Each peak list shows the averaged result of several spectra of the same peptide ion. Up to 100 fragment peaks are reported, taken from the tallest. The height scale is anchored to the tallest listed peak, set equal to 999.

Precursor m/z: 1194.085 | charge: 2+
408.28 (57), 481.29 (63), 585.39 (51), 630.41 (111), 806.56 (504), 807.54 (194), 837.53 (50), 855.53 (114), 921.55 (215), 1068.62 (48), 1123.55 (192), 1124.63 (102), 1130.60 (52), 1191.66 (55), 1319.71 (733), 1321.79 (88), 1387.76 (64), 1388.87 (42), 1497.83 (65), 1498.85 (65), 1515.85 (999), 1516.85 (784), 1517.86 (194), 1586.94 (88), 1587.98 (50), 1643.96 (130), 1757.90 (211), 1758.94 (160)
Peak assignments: 630.41 = b6+, 806.56 = y6+, 807.54 = y6+ iso1, 855.53 = b9-NH3+, 921.55 = y7+, 1068.62 = b11+, 1123.55 = y9+, 1124.63 = y9+ iso1, 1319.71 = y11+, 1497.83 = y13-H2O+, 1515.85 = y13+, 1516.85 = y13+ iso1, 1586.94 = y14+, 1587.98 = y14+ iso1, 1643.96 = y15+, 1757.90 = y16+, 1758.94 = y16+ iso1
Assignment: SSVEQVNGAPVPVSDDGWYRPK
Probability correct: 0.90
Next best: none found
PTMs: none; Elemental formula: C105H159N29O35; Explained intensity: 86%; Backbone bonds with an ion: 8 of 21; Order not fixed by the main ion series: S1-V6, P10-V11, P12-V13, S14-D15, G17-K22

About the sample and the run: The sample originates from Zea mays. Spectra were acquired by HCD fragmentation. Low-resolution MS/MS; allow 0.5 m/z on fragment masses.